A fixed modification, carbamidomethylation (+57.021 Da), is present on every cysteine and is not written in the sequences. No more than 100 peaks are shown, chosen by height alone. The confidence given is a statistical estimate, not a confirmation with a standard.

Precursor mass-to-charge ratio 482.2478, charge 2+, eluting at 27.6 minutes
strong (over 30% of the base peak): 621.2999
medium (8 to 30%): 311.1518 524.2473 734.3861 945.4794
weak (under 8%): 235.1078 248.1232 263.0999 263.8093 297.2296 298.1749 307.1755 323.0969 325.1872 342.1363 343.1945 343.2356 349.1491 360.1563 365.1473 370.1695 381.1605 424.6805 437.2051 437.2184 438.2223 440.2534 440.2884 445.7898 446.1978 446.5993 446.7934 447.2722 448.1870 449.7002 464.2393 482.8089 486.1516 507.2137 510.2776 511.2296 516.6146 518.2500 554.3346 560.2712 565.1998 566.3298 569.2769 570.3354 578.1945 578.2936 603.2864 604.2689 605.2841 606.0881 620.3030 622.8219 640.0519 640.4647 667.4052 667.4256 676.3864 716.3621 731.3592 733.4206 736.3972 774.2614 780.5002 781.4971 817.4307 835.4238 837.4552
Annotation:
437.2184: y3 +FDR
524.2473: y4 +S
621.2999: y5 +P
311.1518: y5++
734.3861: y6 +I
835.4238: y7 +T
343.1945: b3 +QTI
440.2534: b4 +P
507.2137: y4-NH3
603.2864: y5-H2O
604.2689: y5-NH3
716.3621: y6-H2O
817.4307: y7-H2O
325.1872: b3-H2O
235.1078: SF internal
298.1749: IPS internal
Assignment: QTIPSFDR 99%
PTMs: none; Precursor error: -1.1 ppm; Intensity explained: 53%; Bonds covered: 5 of 7; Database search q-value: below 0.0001; Protein: DEAD-box ATP-dependent RNA helicase RhpA (CCNA_00878, A0A0H3C5T6); Position in protein: 366-373; Species: Caulobacter vibrioides

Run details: Source organism: Caulobacter vibrioides NA1000. The sample: strain: NA1000; material: whole cells. Proteolysis was carried out with trypsin. The instrument was timsTOF Pro.